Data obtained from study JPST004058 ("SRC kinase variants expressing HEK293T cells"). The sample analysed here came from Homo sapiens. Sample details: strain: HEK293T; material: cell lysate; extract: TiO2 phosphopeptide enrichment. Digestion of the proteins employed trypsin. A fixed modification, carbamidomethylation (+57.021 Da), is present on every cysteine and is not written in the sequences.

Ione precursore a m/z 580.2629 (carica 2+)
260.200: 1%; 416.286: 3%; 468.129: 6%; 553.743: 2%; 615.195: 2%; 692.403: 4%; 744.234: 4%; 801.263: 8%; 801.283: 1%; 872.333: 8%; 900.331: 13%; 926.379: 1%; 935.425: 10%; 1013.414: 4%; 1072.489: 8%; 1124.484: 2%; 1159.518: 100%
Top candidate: SHY[Phospho]FEGVLK
Confidence: very high, 99%
Mods: phosphorylation on Y3; Elemental formula: C51H75N12O17P; Monoisotopic mass: 1158.5111 Da; Mass error: +0.1 ppm; Intensity explained: 97%; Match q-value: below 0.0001; Order taken from the database: none
Labelled peaks: 260.200 = y2, 416.286 = y4, 692.403 = y6, 935.425 = y7, 1072.489 = y8, 468.129 = b3, 615.195 = b4, 744.234 = b5, 801.263 = b6, 900.331 = b7, 1013.414 = b8, 872.333 = a7, 1159.518 = parent